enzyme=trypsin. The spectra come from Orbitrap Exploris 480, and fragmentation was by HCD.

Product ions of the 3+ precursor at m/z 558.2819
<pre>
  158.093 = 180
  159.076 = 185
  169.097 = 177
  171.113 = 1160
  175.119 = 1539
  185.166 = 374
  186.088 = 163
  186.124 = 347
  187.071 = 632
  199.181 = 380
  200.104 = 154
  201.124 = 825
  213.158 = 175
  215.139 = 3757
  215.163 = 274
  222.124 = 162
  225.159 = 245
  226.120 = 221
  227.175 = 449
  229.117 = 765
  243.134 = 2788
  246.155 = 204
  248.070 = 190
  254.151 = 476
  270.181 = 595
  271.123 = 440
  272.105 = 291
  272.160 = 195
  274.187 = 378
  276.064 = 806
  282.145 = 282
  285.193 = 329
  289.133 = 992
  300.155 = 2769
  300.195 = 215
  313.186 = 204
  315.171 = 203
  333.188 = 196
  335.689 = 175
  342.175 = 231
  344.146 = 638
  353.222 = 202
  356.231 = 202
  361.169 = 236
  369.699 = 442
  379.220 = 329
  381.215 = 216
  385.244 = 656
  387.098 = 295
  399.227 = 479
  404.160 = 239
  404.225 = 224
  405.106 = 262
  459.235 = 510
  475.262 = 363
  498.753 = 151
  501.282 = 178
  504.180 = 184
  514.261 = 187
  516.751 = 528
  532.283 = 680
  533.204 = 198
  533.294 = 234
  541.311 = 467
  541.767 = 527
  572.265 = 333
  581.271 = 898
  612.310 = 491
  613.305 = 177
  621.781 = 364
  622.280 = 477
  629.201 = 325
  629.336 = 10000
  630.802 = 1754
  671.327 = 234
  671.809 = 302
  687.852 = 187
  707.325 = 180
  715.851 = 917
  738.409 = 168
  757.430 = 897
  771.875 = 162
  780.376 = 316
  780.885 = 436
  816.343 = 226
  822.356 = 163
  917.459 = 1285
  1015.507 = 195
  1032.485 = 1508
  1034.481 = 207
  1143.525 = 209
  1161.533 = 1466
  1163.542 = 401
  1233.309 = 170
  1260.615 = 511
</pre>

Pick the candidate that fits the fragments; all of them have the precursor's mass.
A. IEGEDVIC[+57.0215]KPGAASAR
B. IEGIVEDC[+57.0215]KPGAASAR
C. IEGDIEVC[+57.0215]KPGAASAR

B: IEGIVEDC[+57.0215]KPGAASAR. Matched fragment ions of the b and y series: 16 for A, 21 for B and 16 for C.

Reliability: 0.99
Peak identities:
629.34  y7
215.14  a2
243.13  b2
300.16  b3
630.80  y12++
175.12  y1
1032.49  y10
1161.53  y11
917.46  y9
171.11  internal GI
289.13  internal C[+57.0215]K
715.85  y14++
581.27  y11++
757.43  y8
201.12  internal VE-CO
276.06  internal DC[+57.0215]
229.12  internal VE
532.28  y6
344.15  internal VED
187.07  internal EG
270.18  internal GIV
516.75  y10++
459.24  y9++
612.31  y7-NH3
780.89  y15++ M+1
185.17  internal IV-CO
475.26  y5
572.27  y11-H2O++
379.22  y8++
780.38  y15++
387.10  internal EDC[+57.0215]-H2O
282.15  b3-H2O
405.11  internal EDC[+57.0215]
404.16  internal DC[+57.0215]K
404.23  y4
226.12  internal PGA
1143.53  y11-H2O
246.16  y2
315.17  y7++
533.20  internal EDC[+57.0215]K
333.19  y3
272.16  a3
248.07  internal DC[+57.0215]-CO
159.08  internal AS
158.09  y1-NH3
213.16  internal IV
200.10  internal GAA